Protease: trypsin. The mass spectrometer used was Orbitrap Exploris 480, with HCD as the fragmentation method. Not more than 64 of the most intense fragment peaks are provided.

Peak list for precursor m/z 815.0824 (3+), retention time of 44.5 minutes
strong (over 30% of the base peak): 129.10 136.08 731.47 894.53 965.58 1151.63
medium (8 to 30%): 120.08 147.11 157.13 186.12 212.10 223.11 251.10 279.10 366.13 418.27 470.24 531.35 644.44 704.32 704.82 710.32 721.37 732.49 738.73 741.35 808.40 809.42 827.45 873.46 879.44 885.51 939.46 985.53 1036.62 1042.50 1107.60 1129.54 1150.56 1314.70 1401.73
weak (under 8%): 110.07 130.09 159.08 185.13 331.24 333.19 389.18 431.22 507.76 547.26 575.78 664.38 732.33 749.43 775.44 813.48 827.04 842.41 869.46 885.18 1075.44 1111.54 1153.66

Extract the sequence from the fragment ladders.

The neutral mass is 2442.225 Da for the 3+ precursor at m/z 815.0824.

y series, read from the C-terminus, starting from water plus a proton (19.018):
y1 147.11: +128.09 = K
y3 331.24: +184.13 = a gap (could be A + L/I, in either order)
y4 418.27: +87.03 = S
y5 531.35: +113.08 = L/I
y6 644.44: +113.09 = L/I
y7 731.47: +87.03 = S
y8 894.53: +163.06 = Y
y9 965.58: +71.05 = A
y10 1036.62: +71.04 = A
y11 1151.63: +115.01 = D
y12 1314.70: +163.07 = Y
y13 1401.73: +87.03 = S
How far from the last y ion to MH+? 1041.50 = an open gap

Beginning at a proton (1.007), read the b ions from the N-terminus:
b 333.19: +332.18 = an open gap
b 721.37: +388.18 = an open gap
b 808.40: +87.03 = S
b 879.44: +71.04 = A
b 1042.50: +163.06 = Y
b 1129.54: +87.04 = S

These singly charged ions give only part of the sequence: <gap 332.18><gap 388.18>SAYSYDAAYSLLS<gap 184.13>K. L = Leu or Ile.

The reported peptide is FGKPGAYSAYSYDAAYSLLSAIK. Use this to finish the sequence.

FGK weighs 332.185, for the gap of 332.18.
PGAY weighs 388.175, for the gap of 388.18.
AI weighs 184.121, for the gap of 184.13.
Whole peptide: calculated 2442.211 Da, measured 2442.225.

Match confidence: 99%
Ions assigned: {"immonium Y": 136.08, "y1-H2O+": 129.10, "y8+": 894.53, "y7+": 731.47, "y9+": 965.58, "y11+": 1151.63, "b9+": 879.44, "y10+": 1036.62, "y4+": 418.27, "int(GK)": 186.12, "y5+": 531.35, "int(YS)": 251.10, "immonium F": 120.08, "b10+": 1042.50, "int(AI-CO)": 157.13, "b5-NH3+": 470.24, "y6+": 644.44, "int(YS-CO)": 223.11, "int(SYD)": 366.13, "y1+": 147.11, "b11+": 1129.54, "b13++ iso1": 704.82, "b7+": 721.37, "b13++": 704.32, "y12+": 1314.70, "b8+": 808.40, "int(YD)": 279.10, "y13+": 1401.73, "y15-H2O++": 809.42, "b11-H2O+": 1111.54, "int(AI)": 185.13, "int(PGAYSA)": 547.26, "y3+": 331.24, "int(PGAY)": 389.18, "b3+": 333.19, "y1-NH3+": 130.09, "int(SA)": 159.08, "b9-H2O++": 431.22}